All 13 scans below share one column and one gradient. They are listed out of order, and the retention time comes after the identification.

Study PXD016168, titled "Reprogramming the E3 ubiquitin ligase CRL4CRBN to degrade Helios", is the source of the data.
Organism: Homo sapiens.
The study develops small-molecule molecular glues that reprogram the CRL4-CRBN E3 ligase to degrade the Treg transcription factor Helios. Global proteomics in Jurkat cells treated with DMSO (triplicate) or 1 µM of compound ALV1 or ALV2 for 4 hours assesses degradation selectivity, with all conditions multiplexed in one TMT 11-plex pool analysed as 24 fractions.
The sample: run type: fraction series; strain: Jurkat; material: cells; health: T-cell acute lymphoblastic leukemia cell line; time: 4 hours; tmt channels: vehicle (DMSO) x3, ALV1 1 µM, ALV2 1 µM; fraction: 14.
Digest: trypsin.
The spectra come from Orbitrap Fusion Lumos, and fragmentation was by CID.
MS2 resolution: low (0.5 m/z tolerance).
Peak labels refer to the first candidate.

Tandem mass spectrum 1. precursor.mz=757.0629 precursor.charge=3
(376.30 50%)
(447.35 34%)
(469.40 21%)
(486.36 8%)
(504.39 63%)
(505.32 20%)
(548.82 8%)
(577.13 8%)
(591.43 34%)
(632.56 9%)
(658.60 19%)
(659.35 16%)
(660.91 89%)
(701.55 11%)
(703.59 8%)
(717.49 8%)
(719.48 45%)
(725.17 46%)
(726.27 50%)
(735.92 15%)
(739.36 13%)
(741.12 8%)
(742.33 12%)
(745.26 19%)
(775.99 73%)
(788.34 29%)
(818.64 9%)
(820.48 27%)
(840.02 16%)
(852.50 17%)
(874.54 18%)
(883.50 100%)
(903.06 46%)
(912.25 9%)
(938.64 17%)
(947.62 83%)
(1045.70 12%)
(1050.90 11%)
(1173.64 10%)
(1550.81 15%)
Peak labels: 376.30 -> y1 | 447.35 -> y2 | 504.39 -> y3 | 591.43 -> y4 | 719.48 -> y5 | 818.64 -> y6 | 548.82 -> y8++ | 1045.70 -> b7 | 1173.64 -> b8 | 660.91 -> b9++ | 726.27 -> b10++ | 1550.81 -> b11 | 775.99 -> b11++ | 840.02 -> b12++ | 912.25 -> b14++ | 947.62 -> b15++ | 486.36 -> y3-H2O | 701.55 -> y5-H2O | 717.49 -> b10-H2O++ | 903.06 -> b14-H2O++ | 938.64 -> b15-H2O++
Putative peptide: (tmt)-QFPENSLQM(ox)MVQSGAK(tmt)
Match confidence: high
tR = 144.3 min

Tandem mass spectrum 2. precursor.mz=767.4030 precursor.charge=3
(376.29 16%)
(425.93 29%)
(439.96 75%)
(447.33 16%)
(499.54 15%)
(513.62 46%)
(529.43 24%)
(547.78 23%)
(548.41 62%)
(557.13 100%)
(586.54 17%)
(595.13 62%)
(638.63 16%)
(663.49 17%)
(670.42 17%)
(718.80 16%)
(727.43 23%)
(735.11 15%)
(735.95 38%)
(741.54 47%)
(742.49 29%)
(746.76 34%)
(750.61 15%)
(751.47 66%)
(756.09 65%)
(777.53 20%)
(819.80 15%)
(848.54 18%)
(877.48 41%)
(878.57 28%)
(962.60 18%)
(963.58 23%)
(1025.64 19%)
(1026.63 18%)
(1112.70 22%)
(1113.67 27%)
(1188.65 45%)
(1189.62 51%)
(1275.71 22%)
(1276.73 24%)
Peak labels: 376.29 -> y1 | 447.33 -> y2 | 548.41 -> y3 | 663.49 -> y4 | 777.53 -> y5 | 848.54 -> y6 | 962.60 -> y7 | 1188.65 -> y9 | 595.13 -> y9++ | 1275.71 -> y10 | 638.63 -> y10++ | 529.43 -> b3 | 741.54 -> b5 | 439.96 -> b6++ | 1025.64 -> b7 | 513.62 -> b7++ | 1112.70 -> b8 | 557.13 -> b8++ | 819.80 -> b13++ | 547.78 -> b8-H2O++ | 742.49 -> b5 iso1
Putative peptide: (tmt)-SVLPDHFSPENANDTAK(tmt)
Match confidence: very high
tR = 78.6 min

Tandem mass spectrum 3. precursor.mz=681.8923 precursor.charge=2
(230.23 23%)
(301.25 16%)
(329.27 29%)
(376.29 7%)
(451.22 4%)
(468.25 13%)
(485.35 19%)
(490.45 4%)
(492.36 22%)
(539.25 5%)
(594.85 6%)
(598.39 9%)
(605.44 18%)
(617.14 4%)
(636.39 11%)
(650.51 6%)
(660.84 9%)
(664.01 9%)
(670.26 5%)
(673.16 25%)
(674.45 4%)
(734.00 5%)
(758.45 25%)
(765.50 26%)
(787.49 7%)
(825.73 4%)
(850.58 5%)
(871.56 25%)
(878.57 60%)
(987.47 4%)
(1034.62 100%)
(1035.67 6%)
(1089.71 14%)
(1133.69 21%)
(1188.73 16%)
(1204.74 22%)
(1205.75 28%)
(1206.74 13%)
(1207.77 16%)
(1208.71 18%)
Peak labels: 485.35 -> y4 | 598.39 -> y5 | 758.45 -> y6 | 871.56 -> y7 | 1034.62 -> y8 | 329.27 -> b1 | 492.36 -> b2 | 605.44 -> b3 | 765.50 -> b4 | 878.57 -> b5 | 1089.71 -> b7 | 1188.73 -> b8 | 468.25 -> y4-NH3 | 301.25 -> a1 | 850.58 -> a5 | 673.16 -> parent-H2O++ | 1035.67 -> y8 iso1
Putative peptide: (tmt)-VYLC(cam)LPNVR
Match confidence: very high
tR = 140.4 min

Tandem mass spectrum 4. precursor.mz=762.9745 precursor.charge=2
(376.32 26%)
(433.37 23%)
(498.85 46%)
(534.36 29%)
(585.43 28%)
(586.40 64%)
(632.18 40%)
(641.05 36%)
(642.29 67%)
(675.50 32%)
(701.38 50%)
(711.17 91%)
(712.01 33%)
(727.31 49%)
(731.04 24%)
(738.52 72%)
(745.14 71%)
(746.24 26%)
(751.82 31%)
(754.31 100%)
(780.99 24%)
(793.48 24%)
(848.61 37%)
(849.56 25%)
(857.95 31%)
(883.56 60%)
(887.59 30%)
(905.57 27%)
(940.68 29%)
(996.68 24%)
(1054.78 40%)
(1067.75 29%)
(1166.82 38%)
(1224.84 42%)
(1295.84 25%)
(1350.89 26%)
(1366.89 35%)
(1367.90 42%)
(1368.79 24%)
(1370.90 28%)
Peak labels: 940.68 -> y9 | 1054.78 -> y10 | 1224.84 -> y12 | 585.43 -> b4 | 996.68 -> b8 | 1067.75 -> b9 | 1166.82 -> b10 | 1350.89 -> b12 | 642.29 -> y6 or b5 | 883.56 -> y8 or b7 | 754.31 -> parent-H2O++
Putative peptide: (tmt)-AGLNGLQLAVLAR
Match confidence: very high
tR = 167.8 min

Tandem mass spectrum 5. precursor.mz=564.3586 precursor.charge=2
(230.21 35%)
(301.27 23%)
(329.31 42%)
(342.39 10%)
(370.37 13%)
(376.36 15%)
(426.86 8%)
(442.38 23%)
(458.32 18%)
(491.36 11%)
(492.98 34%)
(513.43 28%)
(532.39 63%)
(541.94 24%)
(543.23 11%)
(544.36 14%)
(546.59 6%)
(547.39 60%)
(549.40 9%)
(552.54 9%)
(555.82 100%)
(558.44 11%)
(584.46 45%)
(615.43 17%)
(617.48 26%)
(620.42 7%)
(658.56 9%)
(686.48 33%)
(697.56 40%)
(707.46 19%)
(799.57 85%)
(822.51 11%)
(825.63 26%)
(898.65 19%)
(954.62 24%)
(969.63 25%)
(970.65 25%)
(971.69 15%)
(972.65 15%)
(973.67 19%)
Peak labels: 544.36 -> y5 | 615.43 -> y6 | 686.48 -> y7 | 799.57 -> y8 | 329.31 -> b1 | 442.38 -> b2 | 513.43 -> b3 | 584.46 -> b4 | 301.27 -> a1 | 555.82 -> parent-H2O++
Putative peptide: (tmt)-VLAAVQAAR
Match confidence: high
tR = 80.7 min

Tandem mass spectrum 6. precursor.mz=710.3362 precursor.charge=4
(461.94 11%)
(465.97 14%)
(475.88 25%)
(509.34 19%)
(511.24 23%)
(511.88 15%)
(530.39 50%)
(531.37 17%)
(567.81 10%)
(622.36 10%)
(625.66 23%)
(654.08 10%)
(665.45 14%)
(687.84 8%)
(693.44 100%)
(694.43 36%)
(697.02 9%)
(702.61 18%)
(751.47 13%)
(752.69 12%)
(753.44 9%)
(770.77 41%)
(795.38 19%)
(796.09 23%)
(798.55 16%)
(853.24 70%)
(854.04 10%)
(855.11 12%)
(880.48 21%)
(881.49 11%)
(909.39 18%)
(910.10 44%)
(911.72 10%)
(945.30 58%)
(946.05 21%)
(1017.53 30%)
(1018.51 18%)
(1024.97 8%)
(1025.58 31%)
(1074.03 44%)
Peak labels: 622.36 -> y5 | 751.47 -> y6 | 880.48 -> y7 | 1017.53 -> y8 | 509.34 -> y8++ | 702.61 -> y11++ | 795.38 -> y13++ | 853.24 -> y14++ | 909.39 -> y15++ | 945.30 -> y16++ | 1024.97 -> y17++ | 770.77 -> y19+++ | 530.39 -> b2 | 693.44 -> b3 | 475.88 -> b5++ | 511.24 -> b6++ | 567.81 -> b7++ | 625.66 -> b8++ | 798.55 -> b11++ | 855.11 -> b12++ | 911.72 -> b13++ | 697.02 -> b15+++ | 665.45 -> a3 | 531.37 -> b2 iso1 | 694.43 -> b3 iso1 | 881.49 -> y7 iso1 | 1018.51 -> y8 iso1
Putative peptide: (tmt)-YHYPC(cam)AIDADC(cam)LLHEENFSVR
Match confidence: very high
tR = 136.9 min

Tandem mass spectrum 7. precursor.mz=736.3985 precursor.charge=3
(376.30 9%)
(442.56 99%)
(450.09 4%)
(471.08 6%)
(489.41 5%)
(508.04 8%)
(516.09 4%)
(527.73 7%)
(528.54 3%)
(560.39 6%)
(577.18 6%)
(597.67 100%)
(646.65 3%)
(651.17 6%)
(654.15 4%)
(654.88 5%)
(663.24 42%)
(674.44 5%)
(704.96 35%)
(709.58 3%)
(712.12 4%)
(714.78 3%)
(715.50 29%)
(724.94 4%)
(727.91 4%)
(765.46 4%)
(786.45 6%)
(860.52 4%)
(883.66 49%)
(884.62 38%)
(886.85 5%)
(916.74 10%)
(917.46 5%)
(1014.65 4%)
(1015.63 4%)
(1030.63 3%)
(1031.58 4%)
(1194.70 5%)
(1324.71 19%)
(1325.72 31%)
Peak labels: 376.30 -> y1 | 489.41 -> y2 | 786.45 -> y5 | 883.66 -> y6 | 442.56 -> y6++ | 1014.65 -> y7 | 508.04 -> y7++ | 646.65 -> y9++ | 1030.63 -> b8 | 516.09 -> b8++ | 597.67 -> b9++ | 1324.71 -> b10 | 663.24 -> b10++ | 916.74 -> b15++ or b7
Putative peptide: (tmt)-DSQVGTVNYMPPEAIK(tmt)
Match confidence: very high
tR = 119.8 min

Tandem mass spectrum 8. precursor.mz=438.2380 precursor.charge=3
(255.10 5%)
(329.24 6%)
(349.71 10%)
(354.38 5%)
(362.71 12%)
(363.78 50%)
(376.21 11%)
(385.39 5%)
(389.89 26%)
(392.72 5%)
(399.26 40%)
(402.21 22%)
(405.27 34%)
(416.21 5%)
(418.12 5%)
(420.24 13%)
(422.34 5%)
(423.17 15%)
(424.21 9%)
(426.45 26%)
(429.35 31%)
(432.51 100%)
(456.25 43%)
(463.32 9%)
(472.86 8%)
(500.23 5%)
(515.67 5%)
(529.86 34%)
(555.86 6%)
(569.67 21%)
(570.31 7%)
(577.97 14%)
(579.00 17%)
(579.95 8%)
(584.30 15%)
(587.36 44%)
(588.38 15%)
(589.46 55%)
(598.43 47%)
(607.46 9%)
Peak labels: 255.10 -> y2 | 587.36 -> y5 | 362.71 -> y6++ | 329.24 -> b1 | 426.45 -> b2 | 589.46 -> b3 | 363.78 -> b4++ | 472.86 -> b6++ | 529.86 -> b7++ | 598.43 -> b8++ | 432.51 -> parent-H2O+++ | 588.38 -> y5 iso1
Putative peptide: (tmt)-VPYHFANHV
Match confidence: very high
tR = 61.7 min

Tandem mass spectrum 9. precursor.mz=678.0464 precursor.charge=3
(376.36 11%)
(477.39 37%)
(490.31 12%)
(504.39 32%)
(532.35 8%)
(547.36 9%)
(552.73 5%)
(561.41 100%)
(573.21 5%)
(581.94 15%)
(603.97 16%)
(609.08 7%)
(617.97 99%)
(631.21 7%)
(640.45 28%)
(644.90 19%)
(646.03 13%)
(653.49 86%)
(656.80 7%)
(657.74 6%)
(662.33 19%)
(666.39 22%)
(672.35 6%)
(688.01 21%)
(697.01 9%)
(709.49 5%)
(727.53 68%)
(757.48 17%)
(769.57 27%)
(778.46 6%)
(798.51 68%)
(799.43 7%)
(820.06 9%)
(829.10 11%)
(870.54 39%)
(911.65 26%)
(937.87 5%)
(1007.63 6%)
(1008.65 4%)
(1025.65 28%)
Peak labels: 376.36 -> y1 | 477.39 -> y2 | 640.45 -> y3 | 727.53 -> y4 | 798.51 -> y5 | 911.65 -> y6 | 1025.65 -> y7 | 581.94 -> y8++ | 532.35 -> b3 | 757.48 -> b5 | 870.54 -> b6 | 1007.63 -> b7 | 561.41 -> b8++ | 617.97 -> b9++ | 653.49 -> b10++ | 697.01 -> b11++ | 778.46 -> b12++ | 709.49 -> y4-H2O | 609.08 -> b9-H2O++ | 688.01 -> b11-H2O++ | 769.57 -> b12-H2O++ | 820.06 -> b13-H2O++ | 504.39 -> a3 or b7++ | 829.10 -> b13++ or y13-H2O++ | 672.35 -> parent-H2O+++ | 799.43 -> y5 iso1
Putative peptide: (tmt)-QSSPQLHNLASYTK(tmt)
Match confidence: very high
tR = 63.4 min

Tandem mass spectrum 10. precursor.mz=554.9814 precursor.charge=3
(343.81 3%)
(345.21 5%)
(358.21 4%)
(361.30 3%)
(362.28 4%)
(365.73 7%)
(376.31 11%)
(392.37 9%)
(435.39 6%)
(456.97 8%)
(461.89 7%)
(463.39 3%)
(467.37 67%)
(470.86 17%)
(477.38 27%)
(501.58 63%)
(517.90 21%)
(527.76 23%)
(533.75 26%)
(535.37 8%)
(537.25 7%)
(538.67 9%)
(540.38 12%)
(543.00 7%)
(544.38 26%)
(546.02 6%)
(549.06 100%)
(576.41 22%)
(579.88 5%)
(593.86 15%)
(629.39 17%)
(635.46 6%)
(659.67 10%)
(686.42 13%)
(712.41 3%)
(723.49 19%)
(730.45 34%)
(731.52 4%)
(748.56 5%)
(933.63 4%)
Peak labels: 376.31 -> y1 | 477.38 -> y2 | 576.41 -> y3 | 723.49 -> y4 | 362.28 -> y4++ | 933.63 -> y6 | 467.37 -> y6++ | 517.90 -> y7++ | 345.21 -> b1 | 629.39 -> b3 | 730.45 -> b4 | 365.73 -> b4++ | 470.86 -> b6++ | 544.38 -> b7++ | 593.86 -> b8++ | 712.41 -> b4-H2O | 461.89 -> b6-H2O++ | 535.37 -> b7-H2O++ | 635.46 -> b9-H2O++ | 549.06 -> parent-H2O+++ | 731.52 -> b4 iso1
Putative peptide: (tmt)-DFHTPIM(ox)VTK(tmt)
Match confidence: very high
tR = 81.1 min

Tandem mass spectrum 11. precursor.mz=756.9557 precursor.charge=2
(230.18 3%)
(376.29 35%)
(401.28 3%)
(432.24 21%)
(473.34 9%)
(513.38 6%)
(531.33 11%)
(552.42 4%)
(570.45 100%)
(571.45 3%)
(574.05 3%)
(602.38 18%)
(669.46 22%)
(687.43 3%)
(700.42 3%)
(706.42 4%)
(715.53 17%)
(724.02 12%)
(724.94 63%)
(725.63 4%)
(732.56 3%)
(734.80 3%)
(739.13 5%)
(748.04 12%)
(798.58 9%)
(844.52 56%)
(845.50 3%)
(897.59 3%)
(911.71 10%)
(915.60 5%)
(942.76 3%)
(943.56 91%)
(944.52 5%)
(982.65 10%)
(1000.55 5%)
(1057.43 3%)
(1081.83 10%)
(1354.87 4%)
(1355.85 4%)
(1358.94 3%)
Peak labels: 376.29 -> y1 | 473.34 -> y2 | 570.45 -> y3 | 669.46 -> y4 | 798.58 -> y5 | 911.71 -> y6 | 982.65 -> y7 | 1081.83 -> y8 | 432.24 -> b2 | 531.33 -> b3 | 602.38 -> b4 | 715.53 -> b5 | 844.52 -> b6 | 943.56 -> b7 | 552.42 -> y3-H2O | 513.38 -> b3-H2O | 687.43 -> a5 | 915.60 -> a7 | 748.04 -> parent-H2O++ | 571.45 -> y3 iso1 | 845.50 -> b6 iso1 | 944.52 -> b7 iso1
Putative peptide: (tmt)-SDVALEVPPK(tmt)
Match confidence: very high
tR = 93.1 min

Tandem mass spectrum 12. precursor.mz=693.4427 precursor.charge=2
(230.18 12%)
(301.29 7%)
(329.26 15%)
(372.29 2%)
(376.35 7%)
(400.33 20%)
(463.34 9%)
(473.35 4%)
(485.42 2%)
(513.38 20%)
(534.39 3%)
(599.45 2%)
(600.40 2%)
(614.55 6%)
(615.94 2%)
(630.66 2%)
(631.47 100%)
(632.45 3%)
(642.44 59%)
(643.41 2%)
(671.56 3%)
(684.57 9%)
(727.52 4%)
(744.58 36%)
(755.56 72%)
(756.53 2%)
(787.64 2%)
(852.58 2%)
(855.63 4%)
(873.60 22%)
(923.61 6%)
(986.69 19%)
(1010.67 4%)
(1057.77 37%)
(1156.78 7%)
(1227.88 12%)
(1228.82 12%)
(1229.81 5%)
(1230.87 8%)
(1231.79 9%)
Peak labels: 376.35 -> y1 | 463.34 -> y2 | 534.39 -> y3 | 631.47 -> y4 | 744.58 -> y5 | 873.60 -> y6 | 986.69 -> y7 | 1057.77 -> y8 | 329.26 -> b1 | 400.33 -> b2 | 513.38 -> b3 | 642.44 -> b4 | 755.56 -> b5 | 852.58 -> b6 | 923.61 -> b7 | 1010.67 -> b8 | 855.63 -> y6-H2O | 301.29 -> a1 | 372.29 -> a2 | 485.42 -> a3 | 684.57 -> parent-H2O++ | 632.45 -> y4 iso1 | 643.41 -> b4 iso1 | 756.53 -> b5 iso1
Putative peptide: (tmt)-VALELPASK(tmt)
Match confidence: very high
tR = 118.2 min

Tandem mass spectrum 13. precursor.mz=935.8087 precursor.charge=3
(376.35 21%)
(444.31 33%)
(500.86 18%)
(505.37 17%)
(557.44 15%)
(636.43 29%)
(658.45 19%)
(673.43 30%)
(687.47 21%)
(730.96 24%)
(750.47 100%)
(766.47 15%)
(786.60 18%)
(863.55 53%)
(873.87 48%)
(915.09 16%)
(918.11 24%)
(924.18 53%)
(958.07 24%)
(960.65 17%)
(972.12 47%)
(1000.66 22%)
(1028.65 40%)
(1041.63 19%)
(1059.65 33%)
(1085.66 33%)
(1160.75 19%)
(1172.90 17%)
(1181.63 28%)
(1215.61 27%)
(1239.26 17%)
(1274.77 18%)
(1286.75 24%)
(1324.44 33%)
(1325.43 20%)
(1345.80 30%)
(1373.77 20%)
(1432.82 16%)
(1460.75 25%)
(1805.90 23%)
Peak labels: 376.35 -> y1 | 505.37 -> y2 | 636.43 -> y3 | 750.47 -> y4 | 863.55 -> y5 | 1000.66 -> y6 | 500.86 -> y6++ | 1286.75 -> y9 | 1373.77 -> y10 | 687.47 -> y10++ | 1460.75 -> y11 | 730.96 -> y11++ | 766.47 -> y12++ | 873.87 -> y14++ | 1181.63 -> y20++ | 1239.26 -> y21++ | 444.31 -> b2 | 557.44 -> b3 | 658.45 -> b4 | 786.60 -> b5 | 960.65 -> b7 | 1059.65 -> b8 | 1160.75 -> b9 | 1274.77 -> b10 | 1345.80 -> b11 | 673.43 -> b11++ | 1432.82 -> b12 | 1805.90 -> b16 | 972.12 -> b17++ | 1028.65 -> b18++ | 1085.66 -> b19++ | 1215.61 -> b21++ | 958.07 -> y16-H2O++ | 1041.63 -> b8-H2O
Putative peptide: (tmt)-VDLTQSSVTNASSGNDHLNMEK(tmt)
Match confidence: very high
tR = 84.8 min